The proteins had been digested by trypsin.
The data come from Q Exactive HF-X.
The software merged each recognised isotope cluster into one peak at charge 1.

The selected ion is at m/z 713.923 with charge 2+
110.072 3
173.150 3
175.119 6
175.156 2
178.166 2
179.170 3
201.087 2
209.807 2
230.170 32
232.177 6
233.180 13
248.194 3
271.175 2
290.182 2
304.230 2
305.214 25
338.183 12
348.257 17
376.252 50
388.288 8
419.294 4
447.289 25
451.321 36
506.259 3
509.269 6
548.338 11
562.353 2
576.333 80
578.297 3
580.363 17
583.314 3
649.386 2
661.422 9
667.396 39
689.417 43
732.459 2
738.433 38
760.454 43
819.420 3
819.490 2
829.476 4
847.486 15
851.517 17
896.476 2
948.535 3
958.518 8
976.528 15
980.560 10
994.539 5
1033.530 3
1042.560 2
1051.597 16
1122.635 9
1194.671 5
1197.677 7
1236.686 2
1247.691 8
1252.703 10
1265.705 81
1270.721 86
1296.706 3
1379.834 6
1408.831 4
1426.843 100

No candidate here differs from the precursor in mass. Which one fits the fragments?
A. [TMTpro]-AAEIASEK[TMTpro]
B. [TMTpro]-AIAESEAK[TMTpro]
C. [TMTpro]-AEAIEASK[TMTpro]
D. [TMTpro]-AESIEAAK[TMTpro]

The answer is A, [TMTpro]-AAEIASEK[TMTpro]. Ion matches (b and y): 14 for A, 6 for B, 8 for C and 4 for D.

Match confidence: secure
Fragment assignments:
201.087 → internal-AE
305.214 → intact tag
348.257 → a1
376.252 → b1
419.294 → a2
447.289 → b2
451.321 → y1
548.338 → a3
562.353 → y2-H2O
576.333 → b3
580.363 → y2
649.386 → y3-H2O
661.422 → a4
667.396 → y3
689.417 → b4
732.459 → a5
738.433 → y4
760.454 → b5
819.490 → a6
829.476 → b6-H2O
847.486 → b6
851.517 → y5
948.535 → a7
958.518 → b7-H2O
976.528 → b7
980.560 → y6
1051.597 → y7
1426.843 → parent